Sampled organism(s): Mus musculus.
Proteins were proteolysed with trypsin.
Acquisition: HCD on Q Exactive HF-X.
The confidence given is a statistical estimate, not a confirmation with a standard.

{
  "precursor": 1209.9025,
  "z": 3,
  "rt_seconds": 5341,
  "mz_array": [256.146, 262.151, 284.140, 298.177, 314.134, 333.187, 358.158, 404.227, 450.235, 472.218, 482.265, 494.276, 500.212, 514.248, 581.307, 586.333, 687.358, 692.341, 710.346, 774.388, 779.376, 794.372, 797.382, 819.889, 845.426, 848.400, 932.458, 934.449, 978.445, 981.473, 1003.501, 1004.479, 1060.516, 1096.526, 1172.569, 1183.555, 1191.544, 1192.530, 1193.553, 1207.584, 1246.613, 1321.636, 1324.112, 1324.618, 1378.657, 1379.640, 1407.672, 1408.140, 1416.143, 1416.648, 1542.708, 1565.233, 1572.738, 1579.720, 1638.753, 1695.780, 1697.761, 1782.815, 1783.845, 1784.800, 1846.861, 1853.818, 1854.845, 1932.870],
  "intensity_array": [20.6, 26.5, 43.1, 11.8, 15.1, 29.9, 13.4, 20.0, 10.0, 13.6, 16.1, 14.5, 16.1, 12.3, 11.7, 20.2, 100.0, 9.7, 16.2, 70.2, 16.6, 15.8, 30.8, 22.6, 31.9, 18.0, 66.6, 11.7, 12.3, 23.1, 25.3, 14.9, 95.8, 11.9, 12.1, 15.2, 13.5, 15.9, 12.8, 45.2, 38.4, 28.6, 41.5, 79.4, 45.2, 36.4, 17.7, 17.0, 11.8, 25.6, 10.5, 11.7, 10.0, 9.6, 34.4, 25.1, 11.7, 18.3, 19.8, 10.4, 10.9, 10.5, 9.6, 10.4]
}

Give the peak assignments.
| m/z | ion |
|---|---|
| 256.146 | int(PW-CO) |
| 262.151 | y2 |
| 284.140 | int(PW) |
| 298.177 | int(PLS) |
| 314.134 | b3 |
| 333.187 | y3 |
| 404.227 | y4 |
| 450.235 | int(PSPPA) |
| 472.218 | a4 |
| 494.276 | int(PWPL) |
| 500.212 | b4 |
| 581.307 | int(PWPLS) |
| 687.358 | y6 |
| 692.341 | b6-H2O |
| 710.346 | b6 |
| 774.388 | y7 |
| 779.376 | b7-H2O |
| 797.382 | b7 |
| 819.889 | y16 2+ |
| 845.426 | y8 |
| 848.400 | y17 2+ |
| 932.458 | y9 |
| 981.473 | b9 |
| 1003.501 | y10 |
| 1060.516 | y11 |
| 1191.544 | y25 2+ |
| 1207.584 | y12 |
| 1246.613 | b12 |
| 1321.636 | y13 |
| 1324.112 | y28 2+ |
| 1324.618 | y28 2+ iso1 |
| 1378.657 | y14 |
| 1416.143 | y30 2+ |
| 1416.648 | y30 2+ iso1 |
| 1572.738 | b16 |
| 1638.753 | y16 |
| 1695.780 | y17 |
| 1697.761 | y35-NH3 2+ |
| 1782.815 | y18 |
| 1932.870 | b20 |

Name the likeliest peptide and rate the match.
1) SEPWPLSPSPPAPSAASDASGPYGNFGASASPWAASR (confidence 99%)

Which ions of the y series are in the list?
y2, y3, y4, y6, y7, y8, y9, y10, y11, y12, y13, y14, y16, y17, y18, y25, y28 and y30.

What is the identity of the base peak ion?
m/z 687.358 corresponds to y6, i.e. the last 6 residues (PWAASR), charge 1+.